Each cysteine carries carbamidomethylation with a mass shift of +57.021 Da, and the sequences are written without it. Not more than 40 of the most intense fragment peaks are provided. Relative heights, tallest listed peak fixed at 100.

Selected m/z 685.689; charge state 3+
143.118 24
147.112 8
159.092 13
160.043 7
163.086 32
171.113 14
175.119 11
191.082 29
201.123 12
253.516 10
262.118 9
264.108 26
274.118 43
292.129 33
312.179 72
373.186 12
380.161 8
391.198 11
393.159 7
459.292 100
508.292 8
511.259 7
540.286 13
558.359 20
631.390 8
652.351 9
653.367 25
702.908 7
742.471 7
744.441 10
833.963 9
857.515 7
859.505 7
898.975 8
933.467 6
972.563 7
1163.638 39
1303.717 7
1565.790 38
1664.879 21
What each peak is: 147.112 is y1+; 459.292 is y4+; 558.359 is y5+; 744.441 is y6+; 857.515 is y7+; 1303.717 is y12+; 652.351 is y12++; 1565.790 is y14+; 1664.879 is y15+; 191.082 is b1+; 292.129 is b2+; 391.198 is b3+; 274.118 is b2-H2O+; 373.186 is b3-H2O+; 163.086 is a1+; 201.123 is internal TV; 159.092 is immonium W
Leading candidate: [+43.0058]-FTVVFDTGSSNLWVPSKK
Chance of being right: 85%
Chemical formula: C95H143N23O28 | Matched intensity: 55% | Bond coverage: 10 of 17 | Order taken from the database: F5-D6, T7-N11, P15-K17

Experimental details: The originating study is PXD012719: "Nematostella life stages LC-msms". The sample material stems from Nematostella vectensis. The proteins underwent trypsin digestion. The measurements were made on Q Exactive. Multiply charged fragments may be listed at their singly charged m/z, since the data were charge-deconvoluted.